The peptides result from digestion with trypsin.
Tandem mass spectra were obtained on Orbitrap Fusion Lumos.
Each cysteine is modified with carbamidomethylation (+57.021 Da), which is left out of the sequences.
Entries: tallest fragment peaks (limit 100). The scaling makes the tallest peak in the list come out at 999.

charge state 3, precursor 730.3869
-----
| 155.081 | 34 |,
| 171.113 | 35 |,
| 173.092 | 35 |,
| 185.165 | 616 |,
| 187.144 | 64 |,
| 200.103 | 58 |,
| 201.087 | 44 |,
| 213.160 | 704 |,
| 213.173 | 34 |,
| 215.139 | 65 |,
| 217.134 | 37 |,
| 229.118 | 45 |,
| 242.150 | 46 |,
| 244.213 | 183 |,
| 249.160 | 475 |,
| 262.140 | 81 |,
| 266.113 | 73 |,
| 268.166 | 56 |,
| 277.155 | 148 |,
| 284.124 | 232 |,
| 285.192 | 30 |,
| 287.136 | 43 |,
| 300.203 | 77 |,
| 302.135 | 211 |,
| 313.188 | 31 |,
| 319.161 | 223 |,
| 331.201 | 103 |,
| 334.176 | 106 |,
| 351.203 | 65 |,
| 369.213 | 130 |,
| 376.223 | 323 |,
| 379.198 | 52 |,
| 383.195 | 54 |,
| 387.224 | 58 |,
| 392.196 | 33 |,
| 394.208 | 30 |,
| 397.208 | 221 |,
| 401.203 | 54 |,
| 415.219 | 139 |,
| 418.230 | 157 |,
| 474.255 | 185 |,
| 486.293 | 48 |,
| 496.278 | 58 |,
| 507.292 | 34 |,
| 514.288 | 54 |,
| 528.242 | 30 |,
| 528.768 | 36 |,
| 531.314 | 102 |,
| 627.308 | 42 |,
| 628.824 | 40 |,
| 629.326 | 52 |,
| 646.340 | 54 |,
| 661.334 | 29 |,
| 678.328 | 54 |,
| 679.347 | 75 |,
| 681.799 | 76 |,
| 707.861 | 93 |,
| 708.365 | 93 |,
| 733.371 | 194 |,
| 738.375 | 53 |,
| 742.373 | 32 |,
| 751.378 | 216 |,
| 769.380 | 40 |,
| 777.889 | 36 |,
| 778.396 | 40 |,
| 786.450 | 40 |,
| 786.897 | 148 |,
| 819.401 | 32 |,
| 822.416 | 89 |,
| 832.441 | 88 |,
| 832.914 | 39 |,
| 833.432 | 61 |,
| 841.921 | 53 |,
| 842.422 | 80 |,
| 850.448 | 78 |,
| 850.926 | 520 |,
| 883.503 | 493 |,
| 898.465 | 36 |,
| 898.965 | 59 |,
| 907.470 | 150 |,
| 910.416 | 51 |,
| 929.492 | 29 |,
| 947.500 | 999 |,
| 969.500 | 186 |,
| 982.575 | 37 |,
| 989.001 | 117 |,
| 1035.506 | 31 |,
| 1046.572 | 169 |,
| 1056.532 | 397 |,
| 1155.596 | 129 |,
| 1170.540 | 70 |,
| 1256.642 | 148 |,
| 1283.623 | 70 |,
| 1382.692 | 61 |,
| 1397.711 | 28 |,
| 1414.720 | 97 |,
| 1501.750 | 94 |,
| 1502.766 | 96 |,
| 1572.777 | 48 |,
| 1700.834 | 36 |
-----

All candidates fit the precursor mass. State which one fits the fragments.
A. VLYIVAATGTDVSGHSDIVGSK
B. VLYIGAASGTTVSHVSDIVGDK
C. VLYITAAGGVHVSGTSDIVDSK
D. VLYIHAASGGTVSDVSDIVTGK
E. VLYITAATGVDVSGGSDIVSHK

B, VLYIGAASGTTVSHVSDIVGDK. Matches (b and y ions) = 7 for A, 25 for B, 6 for C, 9 for D and 7 for E.

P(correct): 99%
Annotation:
171.113  internal IG
185.165  a2
200.103  internal GAA
213.160  b2
229.118  internal DI
242.150  internal IGA
249.160  internal LY-CO
262.140  y2
277.155  internal LY
287.136  internal GAAS
302.135  y3-NH3
313.188  internal IGAA
319.161  y3
334.176  internal YIG
376.223  b3
401.203  y4-NH3
418.230  y4
514.288  y5-NH3
528.768  y10++
531.314  y5
628.824  y12++
629.326  y12++ isotope
646.340  y6
707.861  y14++
708.365  y14++ isotope
733.371  y7
742.373  y15-H2O++
751.378  y15++
777.889  y16-H2O++
778.396  y16-H2O++ isotope
786.897  y16++
822.416  y17++
841.921  y18-H2O++
842.422  y18-H2O++ isotope
850.926  y18++
898.465  y19-H2O++
898.965  y19-H2O++ isotope
907.470  y19++
969.500  y9
989.001  y20++
1056.532  y10
1155.596  y11
1256.642  y12
1414.720  y14
1501.750  y15
1502.766  y15 isotope
1572.777  y16
1700.834  y18
Likely co-fragmented peptide: EATIVPPAQIM[Oxidation]FK (2+, m/z 730.90): b2 201.087, b4 415.219, y7 850.448, y8 947.500, y9 1046.572